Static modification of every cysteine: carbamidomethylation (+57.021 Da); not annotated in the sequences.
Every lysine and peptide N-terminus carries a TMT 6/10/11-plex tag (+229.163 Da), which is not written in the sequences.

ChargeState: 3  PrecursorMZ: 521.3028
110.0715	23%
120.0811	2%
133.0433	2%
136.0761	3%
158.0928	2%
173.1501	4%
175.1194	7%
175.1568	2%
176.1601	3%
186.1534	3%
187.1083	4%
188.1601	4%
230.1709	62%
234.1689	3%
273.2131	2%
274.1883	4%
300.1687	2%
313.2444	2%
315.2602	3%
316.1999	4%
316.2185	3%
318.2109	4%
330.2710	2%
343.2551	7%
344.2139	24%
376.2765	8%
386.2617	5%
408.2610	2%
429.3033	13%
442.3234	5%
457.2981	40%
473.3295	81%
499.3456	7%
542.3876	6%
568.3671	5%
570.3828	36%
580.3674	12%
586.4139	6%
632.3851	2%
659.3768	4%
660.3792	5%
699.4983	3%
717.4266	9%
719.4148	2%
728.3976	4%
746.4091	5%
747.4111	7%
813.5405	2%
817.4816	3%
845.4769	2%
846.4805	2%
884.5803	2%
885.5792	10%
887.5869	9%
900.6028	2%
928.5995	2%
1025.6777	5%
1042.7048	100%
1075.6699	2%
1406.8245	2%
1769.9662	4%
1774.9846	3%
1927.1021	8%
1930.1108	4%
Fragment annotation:
mz,ion
580.37,y3 +KGF
717.43,y4 +H
343.26,b1 +I
442.32,b2 +V
499.35,b3 +G
659.38,b4 +C
746.41,b5 +S
845.48,b6 +V
728.40,b5-H2O
315.26,a1
817.48,a6
110.07,immonium H
120.08,immonium F
133.04,immonium C(cam)
230.17,cleaved tag
Proposed peptide: IVGCSVHKGF
Confidence: 0.90
Elemental formula: C65[13C]8H118N16[15N]2O17S; Bonds covered: 7 of 9; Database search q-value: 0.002; Order taken from the database: K8-F10

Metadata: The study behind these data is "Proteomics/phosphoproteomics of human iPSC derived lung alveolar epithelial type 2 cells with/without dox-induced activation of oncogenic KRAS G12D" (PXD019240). Organism of origin: Homo sapiens. Proteins were cut into peptides with trypsin. The instrument was Q Exactive HF-X. Processing: isotope clusters collapsed and converted to charge 1; other peaks left as measured.